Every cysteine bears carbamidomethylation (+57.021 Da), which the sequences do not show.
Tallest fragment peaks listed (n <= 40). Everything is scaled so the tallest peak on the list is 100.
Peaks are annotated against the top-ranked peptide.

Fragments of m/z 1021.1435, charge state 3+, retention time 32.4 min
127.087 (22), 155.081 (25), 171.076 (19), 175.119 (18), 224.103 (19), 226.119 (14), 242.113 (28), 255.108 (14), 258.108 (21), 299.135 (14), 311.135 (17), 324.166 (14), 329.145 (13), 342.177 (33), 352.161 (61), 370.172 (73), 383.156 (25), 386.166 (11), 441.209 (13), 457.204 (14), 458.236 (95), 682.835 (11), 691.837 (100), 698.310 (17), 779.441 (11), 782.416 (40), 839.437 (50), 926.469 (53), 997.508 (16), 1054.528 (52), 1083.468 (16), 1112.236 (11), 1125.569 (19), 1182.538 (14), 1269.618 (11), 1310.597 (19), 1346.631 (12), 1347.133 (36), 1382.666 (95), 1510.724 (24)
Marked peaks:
| m/z | ion |
|---|---|
| 175.119 | y1+ +R |
| 458.236 | y4+ +PGE |
| 782.416 | y8+ |
| 839.437 | y9+ +G |
| 926.469 | y10+ +S |
| 997.508 | y11+ +A |
| 1054.528 | y12+ +G |
| 1125.569 | y13+ +A |
| 1269.618 | y15+ +GS |
| 1382.666 | y16+ +P[+15.9949] |
| 691.837 | y16++ |
| 1510.724 | y18+ +GA |
| 1346.631 | y31++ |
| 155.081 | b2+ +GP |
| 242.113 | b3+ +S |
| 299.135 | b4+ +G |
| 370.172 | b5+ +A |
| 441.209 | y4-NH3+ |
| 682.835 | y16-H2O++ |
| 224.103 | b3-H2O+ |
| 352.161 | b5-H2O+ |
| 127.087 | a2+ |
| 342.177 | a5+ |
| 171.076 | internal-P[+15.9949]G |
| 258.108 | internal-GEA |
| 329.145 | internal-SGAP[+15.9949] |
| 386.166 | internal-P[+15.9949]GSAG |
| 457.204 | internal-P[+15.9949]GSAGA |
| 1347.133 | y31++ isotope |
Rank 1: GPSGAP[+15.9949]GP[+15.9949]DGNKGEAGAVGAP[+15.9949]GSAGASGPGGLPGER [long shot]
Precursor neutral mass: 3060.409 Da

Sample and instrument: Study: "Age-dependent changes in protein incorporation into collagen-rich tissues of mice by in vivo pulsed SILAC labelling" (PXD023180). In terms of species, the sample is from Mus musculus. Experimental condition: treatment: pulsed SILAC heavy lysine diet. Digested with trypsin. The technique used to fragment the peptides was HCD.